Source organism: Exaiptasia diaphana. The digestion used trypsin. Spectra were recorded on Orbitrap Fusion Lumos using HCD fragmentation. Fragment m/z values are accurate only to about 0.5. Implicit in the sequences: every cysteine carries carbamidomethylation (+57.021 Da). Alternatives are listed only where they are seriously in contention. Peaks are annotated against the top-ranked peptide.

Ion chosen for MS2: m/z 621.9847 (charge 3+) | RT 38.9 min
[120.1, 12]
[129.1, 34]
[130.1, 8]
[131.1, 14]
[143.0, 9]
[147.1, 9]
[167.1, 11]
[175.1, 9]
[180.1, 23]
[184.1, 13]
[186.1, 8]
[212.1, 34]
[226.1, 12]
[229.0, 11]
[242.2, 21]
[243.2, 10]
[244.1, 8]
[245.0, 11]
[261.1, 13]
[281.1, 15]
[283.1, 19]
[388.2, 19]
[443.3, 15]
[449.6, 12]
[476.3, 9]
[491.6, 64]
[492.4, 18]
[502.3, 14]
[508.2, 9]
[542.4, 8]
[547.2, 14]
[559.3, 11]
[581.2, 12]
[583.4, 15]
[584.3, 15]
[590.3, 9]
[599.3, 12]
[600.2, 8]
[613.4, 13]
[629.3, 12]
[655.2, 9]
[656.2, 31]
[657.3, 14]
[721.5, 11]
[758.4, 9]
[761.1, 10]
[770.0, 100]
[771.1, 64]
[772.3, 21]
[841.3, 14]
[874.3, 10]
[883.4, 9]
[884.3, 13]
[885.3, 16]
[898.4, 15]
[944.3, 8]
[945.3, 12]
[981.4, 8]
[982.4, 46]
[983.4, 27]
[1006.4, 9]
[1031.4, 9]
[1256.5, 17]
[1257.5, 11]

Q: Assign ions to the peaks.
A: {"y1": 147.1, "y4": 388.2, "y5": 502.3, "y6": 599.3, "y7": 656.2, "y9": 884.3, "y10": 1031.4, "y12": 1256.5, "y12^2+": 629.3, "y14^2+": 721.5, "y15^2+": 770.0, "b3": 212.1, "b11^2+": 547.2, "y1-H2O": 129.1, "y6-H2O": 581.2, "b7-H2O": 590.3, "a3": 184.1, "immonium F": 120.1, "y7 isotope": 657.3, "y12 isotope": 1257.5}

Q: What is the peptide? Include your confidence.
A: GGPNPGKPQFIDGPNPGSK
Assignment confidence: 99%

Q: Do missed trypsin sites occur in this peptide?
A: No missed sites.